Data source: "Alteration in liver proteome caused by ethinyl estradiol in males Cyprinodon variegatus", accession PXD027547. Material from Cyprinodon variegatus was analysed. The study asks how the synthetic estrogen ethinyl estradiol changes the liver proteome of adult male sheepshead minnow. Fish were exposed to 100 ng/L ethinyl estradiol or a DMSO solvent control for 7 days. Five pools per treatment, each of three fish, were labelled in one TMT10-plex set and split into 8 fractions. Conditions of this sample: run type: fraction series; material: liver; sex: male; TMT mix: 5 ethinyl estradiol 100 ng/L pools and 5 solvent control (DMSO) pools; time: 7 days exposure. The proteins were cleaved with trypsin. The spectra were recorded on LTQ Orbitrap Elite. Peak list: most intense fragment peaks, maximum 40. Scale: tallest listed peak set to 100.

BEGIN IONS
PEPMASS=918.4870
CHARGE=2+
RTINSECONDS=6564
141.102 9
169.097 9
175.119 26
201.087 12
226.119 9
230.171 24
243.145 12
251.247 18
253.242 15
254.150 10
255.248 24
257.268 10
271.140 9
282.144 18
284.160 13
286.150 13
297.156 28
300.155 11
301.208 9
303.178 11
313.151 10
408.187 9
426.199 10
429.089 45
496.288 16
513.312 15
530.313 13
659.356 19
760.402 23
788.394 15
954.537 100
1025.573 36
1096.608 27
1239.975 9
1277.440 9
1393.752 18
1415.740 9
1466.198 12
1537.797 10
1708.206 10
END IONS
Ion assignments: 175.119 [y1], 303.178 [y2], 513.312 [y4], 954.537 [y9], 1025.573 [y10], 1096.608 [y11], 201.087 [b2], 300.155 [b3], 286.150 [y2-NH3], 496.288 [y4-NH3], 760.402 [y16-NH3^2+], 282.144 [b3-H2O], 426.199 [b5-H2O], 141.102 [int(PA-CO)], 169.097 [int(PA)], 226.119 [int(GPA)], 271.140 [int(AQA)], 284.160 [int(PVS)], 297.156 [int(PAQ)], 313.151 [int(SGPA)]
Candidate: (+42.01)-ASVSGPAQAAPVSASPLQR, highly likely
Modified residues: acetylation on the N-terminus
Chemical formula: C78H130N24O27
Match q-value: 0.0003
Order not shown by the fragments: A1-S2, S4-Q8, P11-S15, P16-L17